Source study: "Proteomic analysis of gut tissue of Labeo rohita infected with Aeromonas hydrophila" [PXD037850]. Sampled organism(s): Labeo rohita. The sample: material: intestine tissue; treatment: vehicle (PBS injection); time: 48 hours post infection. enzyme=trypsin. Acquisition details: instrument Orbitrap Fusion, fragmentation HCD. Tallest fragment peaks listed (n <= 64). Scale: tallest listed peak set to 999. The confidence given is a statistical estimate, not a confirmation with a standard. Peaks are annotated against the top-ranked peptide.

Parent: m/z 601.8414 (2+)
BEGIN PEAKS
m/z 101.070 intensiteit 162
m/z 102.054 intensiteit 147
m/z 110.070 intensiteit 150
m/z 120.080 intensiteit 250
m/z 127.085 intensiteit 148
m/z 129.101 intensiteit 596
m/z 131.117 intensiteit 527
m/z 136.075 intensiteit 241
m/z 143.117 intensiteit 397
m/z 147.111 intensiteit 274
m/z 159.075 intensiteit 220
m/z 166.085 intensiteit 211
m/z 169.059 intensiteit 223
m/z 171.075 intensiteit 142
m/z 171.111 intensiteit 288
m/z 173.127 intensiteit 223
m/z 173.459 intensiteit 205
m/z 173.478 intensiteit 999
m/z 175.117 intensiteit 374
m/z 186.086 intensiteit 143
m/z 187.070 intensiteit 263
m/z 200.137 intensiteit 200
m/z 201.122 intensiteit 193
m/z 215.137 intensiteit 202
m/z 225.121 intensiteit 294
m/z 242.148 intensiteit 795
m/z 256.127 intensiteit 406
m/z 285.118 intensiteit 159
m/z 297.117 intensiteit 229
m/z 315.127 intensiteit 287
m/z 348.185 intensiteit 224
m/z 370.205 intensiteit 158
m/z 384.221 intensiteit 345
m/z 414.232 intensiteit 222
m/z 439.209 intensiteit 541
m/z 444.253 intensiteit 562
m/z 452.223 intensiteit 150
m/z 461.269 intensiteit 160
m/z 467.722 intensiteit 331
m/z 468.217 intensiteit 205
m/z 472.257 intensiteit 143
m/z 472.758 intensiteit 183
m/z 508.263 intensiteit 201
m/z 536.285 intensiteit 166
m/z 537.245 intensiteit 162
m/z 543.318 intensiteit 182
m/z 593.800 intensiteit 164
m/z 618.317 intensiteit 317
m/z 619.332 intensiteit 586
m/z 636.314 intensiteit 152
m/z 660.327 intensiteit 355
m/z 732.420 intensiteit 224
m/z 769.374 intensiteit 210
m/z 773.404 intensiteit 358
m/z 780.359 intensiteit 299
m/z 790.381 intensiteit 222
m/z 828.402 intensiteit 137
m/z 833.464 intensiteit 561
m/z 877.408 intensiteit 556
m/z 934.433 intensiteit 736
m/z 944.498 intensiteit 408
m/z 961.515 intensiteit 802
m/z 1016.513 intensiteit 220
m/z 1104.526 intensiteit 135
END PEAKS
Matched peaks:
imm. Q	101.07
y1-H2O	129.10
y1	147.11
b2-NH3	225.12
b2	242.15
y3	348.19
b3	370.21
y4	461.27
y9-H2O²⁺	472.26
y9-NH3²⁺	472.76
y10-H2O²⁺	536.29
y6	619.33
y7	732.42
y8	833.46
y9-NH3	944.50
y9	961.52
Potential peptides:
1) LQQTLSALNSK [0.99]
Chemical formula: C51H91N15O18 | Precursor mass error: +1.3 ppm | Intensity explained: 30% | Backbone bonds with an ion: 7 of 10 | Measured neutral mass: 1201.668 Da